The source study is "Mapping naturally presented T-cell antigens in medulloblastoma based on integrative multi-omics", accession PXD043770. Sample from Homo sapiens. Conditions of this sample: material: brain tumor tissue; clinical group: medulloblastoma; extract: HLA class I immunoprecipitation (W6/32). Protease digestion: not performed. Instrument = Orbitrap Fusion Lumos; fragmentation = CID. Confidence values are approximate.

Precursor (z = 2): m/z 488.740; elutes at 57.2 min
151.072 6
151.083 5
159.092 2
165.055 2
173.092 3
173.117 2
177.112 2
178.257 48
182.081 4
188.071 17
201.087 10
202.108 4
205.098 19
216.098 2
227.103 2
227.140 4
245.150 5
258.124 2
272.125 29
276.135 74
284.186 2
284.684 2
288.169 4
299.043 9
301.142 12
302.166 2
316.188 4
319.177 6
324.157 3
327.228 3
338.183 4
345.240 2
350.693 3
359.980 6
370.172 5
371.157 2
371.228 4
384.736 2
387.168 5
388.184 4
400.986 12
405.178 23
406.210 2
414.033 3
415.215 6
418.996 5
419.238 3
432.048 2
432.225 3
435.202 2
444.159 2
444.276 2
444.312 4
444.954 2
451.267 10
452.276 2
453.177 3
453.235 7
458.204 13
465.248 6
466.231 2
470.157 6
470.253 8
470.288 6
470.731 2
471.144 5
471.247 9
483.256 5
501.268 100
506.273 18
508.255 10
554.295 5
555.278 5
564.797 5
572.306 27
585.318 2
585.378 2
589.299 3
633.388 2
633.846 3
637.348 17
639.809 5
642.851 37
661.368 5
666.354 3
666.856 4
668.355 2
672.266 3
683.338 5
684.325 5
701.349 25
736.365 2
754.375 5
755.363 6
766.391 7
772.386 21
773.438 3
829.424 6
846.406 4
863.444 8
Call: NTTAIAEAW
P(correct): 99%
Lower-ranked matches: -
Theoretical neutral mass: 975.4662 Da; Explained intensity: 48%; Cleavages seen: 6 of 8; Measured neutral mass: 975.465 Da; Order not shown by the fragments: N1-T2, T3-A4
Peak labels:
- immonium W, 159.092
- internal-TA, 173.092
- internal-AE, 201.087
- y1, 205.098
- b2, 216.098
- y2-H2O, 258.124
- internal-AEA, 272.125
- y2, 276.135
- b4-H2O, 370.172
- b4-NH3, 371.157
- y3-H2O, 387.168
- b4, 388.184
- y3, 405.178
- y4-H2O, 458.204
- b5-H2O, 483.256
- b5, 501.268
- b6-H2O, 554.295
- b6-NH3, 555.278
- b6, 572.306
- y5, 589.299
- b7-H2O, 683.338
- b7-NH3, 684.325
- b7, 701.349
- b8-H2O, 754.375
- b8-NH3, 755.363
- b8, 772.386